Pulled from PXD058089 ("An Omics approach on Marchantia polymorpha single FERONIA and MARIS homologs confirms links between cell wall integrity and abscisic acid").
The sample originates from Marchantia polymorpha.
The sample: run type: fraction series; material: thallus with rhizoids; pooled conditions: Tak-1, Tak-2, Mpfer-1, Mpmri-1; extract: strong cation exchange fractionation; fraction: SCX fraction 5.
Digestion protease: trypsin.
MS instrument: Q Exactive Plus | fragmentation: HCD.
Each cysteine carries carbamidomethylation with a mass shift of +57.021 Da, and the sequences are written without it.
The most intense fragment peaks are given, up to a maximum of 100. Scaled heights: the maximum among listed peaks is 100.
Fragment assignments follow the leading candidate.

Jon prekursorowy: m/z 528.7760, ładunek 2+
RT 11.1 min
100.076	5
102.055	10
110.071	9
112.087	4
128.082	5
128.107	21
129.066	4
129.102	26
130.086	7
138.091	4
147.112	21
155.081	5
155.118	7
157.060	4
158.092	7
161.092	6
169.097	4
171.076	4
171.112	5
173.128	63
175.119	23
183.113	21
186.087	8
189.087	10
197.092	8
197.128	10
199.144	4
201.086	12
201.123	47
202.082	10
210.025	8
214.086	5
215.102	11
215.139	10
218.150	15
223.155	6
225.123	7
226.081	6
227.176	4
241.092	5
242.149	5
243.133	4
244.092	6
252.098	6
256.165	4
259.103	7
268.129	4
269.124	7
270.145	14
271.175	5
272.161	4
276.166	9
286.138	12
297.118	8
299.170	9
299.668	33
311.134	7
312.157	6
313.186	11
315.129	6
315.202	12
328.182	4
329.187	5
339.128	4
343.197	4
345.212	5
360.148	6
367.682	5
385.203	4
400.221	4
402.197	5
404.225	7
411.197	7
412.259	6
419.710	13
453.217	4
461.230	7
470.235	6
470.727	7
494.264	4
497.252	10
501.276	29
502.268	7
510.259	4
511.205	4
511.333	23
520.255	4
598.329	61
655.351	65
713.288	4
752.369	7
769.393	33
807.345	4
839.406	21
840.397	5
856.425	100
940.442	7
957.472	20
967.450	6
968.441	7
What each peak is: 112.09: imm. R-NH3, 155.08: GP internal, 158.09: y1-NH3, 161.09: TS-CO internal, 171.08: TS-H2O internal, 173.13: a2, 175.12: y1, 183.11: b2-H2O, 189.09: TS internal, 201.12: b2, 202.08: SN internal, 241.09: SNG-H2O internal, 259.10: SNG internal, 269.12: NGP internal, 270.15: b3-H2O, 276.17: y2, 299.67: y5(2+), 328.18: y6(2+), 360.15: TSNG internal, 385.20: y7(2+), 402.20: b4, 404.23: y3, 419.71: y8-H2O(2+), 470.24: y9-H2O(2+), 470.73: y9-NH3(2+), 501.28: y4, 598.33: y5, 655.35: y6, 752.37: y7-NH3, 769.39: y7, 839.41: y8-NH3, 856.43: y8, 940.44: y9-NH3, 957.47: y9
ID: VTSNGPPQTR - very high, 99%
Bond coverage: 9 of 9; Precursor neutral mass: 1055.537 Da; Order not fixed by the main ion series: none